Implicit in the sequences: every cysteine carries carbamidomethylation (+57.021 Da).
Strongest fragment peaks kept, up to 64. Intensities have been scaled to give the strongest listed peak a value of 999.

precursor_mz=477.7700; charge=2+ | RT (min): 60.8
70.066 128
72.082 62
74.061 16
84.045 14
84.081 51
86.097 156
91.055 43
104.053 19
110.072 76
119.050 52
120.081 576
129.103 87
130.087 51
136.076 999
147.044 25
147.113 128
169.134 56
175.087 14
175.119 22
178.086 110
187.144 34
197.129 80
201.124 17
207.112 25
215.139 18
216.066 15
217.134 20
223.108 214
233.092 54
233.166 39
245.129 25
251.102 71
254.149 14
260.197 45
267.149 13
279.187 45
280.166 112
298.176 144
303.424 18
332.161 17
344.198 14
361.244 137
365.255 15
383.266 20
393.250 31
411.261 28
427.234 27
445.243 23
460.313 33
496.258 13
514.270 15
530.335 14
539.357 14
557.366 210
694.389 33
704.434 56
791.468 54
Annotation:
  70.066 imm. P
  84.081 imm. K-NH3
  86.097 imm. L/I
  120.081 imm. F
  129.103 y1-H2O
  130.087 y1-NH3
  136.076 imm. Y
  147.113 y1
  201.124 internal SL
  217.134 internal FP-CO
  223.108 a2
  233.092 b2-H2O
  245.129 internal FP
  251.102 b2
  260.197 y2
  279.187 y5++
  280.166 internal PSL-H2O
  298.176 internal PSL
  332.161 internal SFP
  411.261 internal PSLL
  445.243 internal FPSL
  460.313 y4
  539.357 y5-H2O
  557.366 y5
  704.434 y6
  791.468 y7
Candidates:
#1 YSFPSLLK (confidence 70%)
#2 YSPFSLLK (confidence 5%)
These differ by one swap of neighbours.

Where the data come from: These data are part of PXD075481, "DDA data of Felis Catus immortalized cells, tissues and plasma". The sample was sourced from Felis catus. Sample conditions: material: brain tissue; health: healthy. Proteins were cut into peptides with trypsin. Instrument: Q Exactive HF, HCD.